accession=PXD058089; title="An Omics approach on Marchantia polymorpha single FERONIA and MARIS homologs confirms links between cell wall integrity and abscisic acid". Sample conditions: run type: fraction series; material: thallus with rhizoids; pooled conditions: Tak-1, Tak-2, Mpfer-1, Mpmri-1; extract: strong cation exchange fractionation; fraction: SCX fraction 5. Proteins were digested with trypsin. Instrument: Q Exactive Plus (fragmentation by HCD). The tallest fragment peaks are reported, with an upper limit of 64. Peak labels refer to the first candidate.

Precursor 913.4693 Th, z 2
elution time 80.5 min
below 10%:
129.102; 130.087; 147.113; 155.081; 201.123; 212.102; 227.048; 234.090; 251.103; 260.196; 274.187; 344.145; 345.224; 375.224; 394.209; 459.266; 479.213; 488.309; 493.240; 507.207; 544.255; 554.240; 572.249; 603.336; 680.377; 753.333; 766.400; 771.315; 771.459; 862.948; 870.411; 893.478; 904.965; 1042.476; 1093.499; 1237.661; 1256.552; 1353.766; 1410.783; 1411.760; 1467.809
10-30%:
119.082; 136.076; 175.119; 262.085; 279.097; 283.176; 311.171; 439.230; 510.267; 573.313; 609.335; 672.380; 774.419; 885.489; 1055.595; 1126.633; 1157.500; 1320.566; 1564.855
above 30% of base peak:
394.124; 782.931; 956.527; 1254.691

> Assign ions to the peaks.
internal PG (155.081), y(1) (175.119), internal PGG (212.102), a(2) (234.090), b(2) (262.085), y(2) (274.187), internal PGGV (311.171), y(3) (345.224), internal PGGVQ (439.230), y(4) (459.266), internal PGGVQA (510.267), a(6) (544.255), b(6)-H2O (554.240), b(6) (572.249), y(5) (573.313), y(6) (672.380), b(8)-H2O (753.333), y(16)-NH3++ (774.419), y(16)++ (782.931), y(17)++ (862.948), b(9) (870.411), y(8) (885.489), p-NH3++ (904.965), y(9) (956.527), y(10) (1055.595), y(11) (1126.633), y(12)-NH3 (1237.661), y(12) (1254.691), y(13) (1353.766), y(14) (1410.783), y(15) (1467.809), y(16) (1564.855)

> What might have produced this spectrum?
TC[Carbamidomethyl]PGGVQAVANVVNNAVR, almost certain

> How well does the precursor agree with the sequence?
That is an error of -1.3 ppm, since the calculated m/z is 913.4705.

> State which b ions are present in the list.
b2, b6 and b9.